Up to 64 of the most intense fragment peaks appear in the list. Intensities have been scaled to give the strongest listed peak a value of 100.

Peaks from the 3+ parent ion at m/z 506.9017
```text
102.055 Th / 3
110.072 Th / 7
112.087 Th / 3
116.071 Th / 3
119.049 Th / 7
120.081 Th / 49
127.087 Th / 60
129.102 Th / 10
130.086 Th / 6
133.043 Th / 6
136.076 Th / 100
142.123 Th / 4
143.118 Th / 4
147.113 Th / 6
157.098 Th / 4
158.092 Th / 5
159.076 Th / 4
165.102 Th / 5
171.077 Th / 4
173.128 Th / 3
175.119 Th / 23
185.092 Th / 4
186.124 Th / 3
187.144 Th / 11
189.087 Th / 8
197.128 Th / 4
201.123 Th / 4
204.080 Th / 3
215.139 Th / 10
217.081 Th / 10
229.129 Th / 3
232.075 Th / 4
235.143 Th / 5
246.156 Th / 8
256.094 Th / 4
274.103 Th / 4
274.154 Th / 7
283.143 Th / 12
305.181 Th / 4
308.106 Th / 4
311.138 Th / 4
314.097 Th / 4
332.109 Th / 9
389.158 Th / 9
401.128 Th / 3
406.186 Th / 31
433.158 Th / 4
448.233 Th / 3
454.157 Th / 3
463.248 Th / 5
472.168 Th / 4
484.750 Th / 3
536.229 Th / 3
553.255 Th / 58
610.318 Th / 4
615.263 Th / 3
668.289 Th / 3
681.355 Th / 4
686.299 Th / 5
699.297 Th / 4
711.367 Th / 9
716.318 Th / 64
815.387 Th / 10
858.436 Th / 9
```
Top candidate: LTSEDSAVYFC(cam)AR - 99%
Explained intensity: 71%
Measured neutral mass: 1517.683 Da
Peaks accounted for:
136.076	Imm-Y
716.318	y5
553.255	y4
120.081	Imm-F
406.186	y3
175.119	y1
283.143	internal YF-CO
187.144	a2
815.387	y6
215.139	b2
217.081	internal SE
389.158	y3-NH3
332.109	internal SED
246.156	y2
189.087	internal TS
133.043	Imm-C(cam)
158.092	y1-NH3
686.299	b7-H2O
232.075	internal C(cam)A
256.094	internal DSA-H2O
433.158	internal TSED
159.076	internal SA
171.077	internal TS-H2O
308.106	internal FC(cam)
274.103	internal DSA
314.097	internal SED-H2O
311.138	internal YF
197.128	b2-H2O
699.297	y5-NH3
229.129	y2-NH3
204.080	internal C(cam)A-CO
112.087	Imm-R-NH3
615.263	b6-H2O
102.055	Imm-E
536.229	y4-NH3

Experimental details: Protease for the digest: trypsin. Spectra were acquired by HCD fragmentation; the instrument was Q Exactive HF.